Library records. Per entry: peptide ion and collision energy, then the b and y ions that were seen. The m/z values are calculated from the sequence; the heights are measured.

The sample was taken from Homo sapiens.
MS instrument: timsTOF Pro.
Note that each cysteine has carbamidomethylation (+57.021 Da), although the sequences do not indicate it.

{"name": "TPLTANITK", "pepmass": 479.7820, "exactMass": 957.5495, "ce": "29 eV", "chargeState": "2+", "mz": [312.192, 413.239, 475.287, 546.325, 598.320, 647.372, 760.456], "int": [54, 53, 5, 52, 41, 100, 84], "ion": ["b3", "b4", "y4", "y5", "b6", "y6", "y7"]}

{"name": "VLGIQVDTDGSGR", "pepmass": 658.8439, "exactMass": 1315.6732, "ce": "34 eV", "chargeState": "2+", "mz": [213.160, 270.181, 376.194, 383.265, 491.221, 511.324, 592.269, 610.392, 707.295, 725.419, 806.364, 934.422, 1047.506, 1104.528, 1217.612], "int": [57, 28, 11, 22, 23, 29, 22, 22, 48, 25, 100, 100, 31, 59, 17], "ion": ["b2", "b3", "y4", "b4", "y5", "b5", "y6", "b6", "y7", "b7", "y8", "y9", "y10", "y11", "y12"]}

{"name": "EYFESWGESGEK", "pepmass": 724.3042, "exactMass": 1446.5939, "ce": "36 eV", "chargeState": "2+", "mz": [293.113, 333.177, 420.209, 440.182, 549.251, 606.273, 792.352, 842.336, 879.384, 1008.427, 1155.495], "int": [40, 38, 31, 33, 42, 100, 13, 23, 44, 42, 33], "ion": ["b2", "y3", "y4", "b3", "y5", "y6", "y7", "b6", "y8", "y9", "y10"]}

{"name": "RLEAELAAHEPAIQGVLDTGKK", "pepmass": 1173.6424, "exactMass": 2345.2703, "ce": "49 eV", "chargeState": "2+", "mz": [433.277, 783.436, 817.478, 854.473, 1058.620, 1120.575, 1226.710], "int": [62, 89, 100, 81, 57, 82, 89], "ion": ["y4", "b7", "y8", "b8", "y10", "b10", "y12"]}

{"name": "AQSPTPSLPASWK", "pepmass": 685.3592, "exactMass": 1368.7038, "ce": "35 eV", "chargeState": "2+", "mz": [287.135, 420.224, 485.235, 588.314, 701.398, 782.404, 788.430, 885.483, 950.494, 986.531, 1083.583, 1170.615], "int": [61, 61, 34, 36, 100, 33, 60, 55, 79, 39, 50, 18], "ion": ["b3", "y3", "b5", "y5", "y6", "b8", "y7", "y8", "b10", "y9", "y10", "y11"]}

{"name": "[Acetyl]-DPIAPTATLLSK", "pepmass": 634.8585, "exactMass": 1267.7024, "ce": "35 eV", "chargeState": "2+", "mz": [347.229, 460.313, 536.271, 809.404, 830.498], "int": [35, 53, 53, 100, 34], "ion": ["y3", "y4", "b5", "b8", "y8"]}

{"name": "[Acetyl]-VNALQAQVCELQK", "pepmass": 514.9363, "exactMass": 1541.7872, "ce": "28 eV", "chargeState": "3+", "mz": [339.168, 517.298, 677.329, 701.361, 776.397], "int": [100, 60, 46, 76, 51], "ion": ["y5^2", "y4", "y5", "y12^2", "y6"]}

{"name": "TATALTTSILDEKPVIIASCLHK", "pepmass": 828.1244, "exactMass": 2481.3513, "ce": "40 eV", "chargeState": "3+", "mz": [345.177, 557.286, 660.356, 715.356, 755.408, 828.440, 912.008, 941.524, 962.532, 963.543, 1013.056, 1069.598, 1105.117, 1155.641, 1191.159], "int": [69, 90, 41, 56, 32, 34, 60, 47, 93, 88, 77, 100, 97, 84, 75], "ion": ["b4", "y4", "b7", "y6", "y13^2", "y7", "y16^2", "y8", "y17^2", "b19^2", "y18^2", "y19^2", "y20^2", "y21^2", "y22^2"]}

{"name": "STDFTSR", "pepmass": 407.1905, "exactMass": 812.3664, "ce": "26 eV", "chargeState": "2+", "mz": [262.151, 363.199, 510.267, 625.294, 726.342], "int": [100, 40, 49, 94, 14], "ion": ["y2", "y3", "y4", "y5", "y6"]}

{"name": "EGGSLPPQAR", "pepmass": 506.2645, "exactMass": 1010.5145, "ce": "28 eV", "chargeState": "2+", "mz": [471.267, 568.320, 681.404, 768.436, 825.458, 882.479], "int": [36, 100, 28, 24, 21, 23], "ion": ["y4", "y5", "y6", "y7", "y8", "y9"]}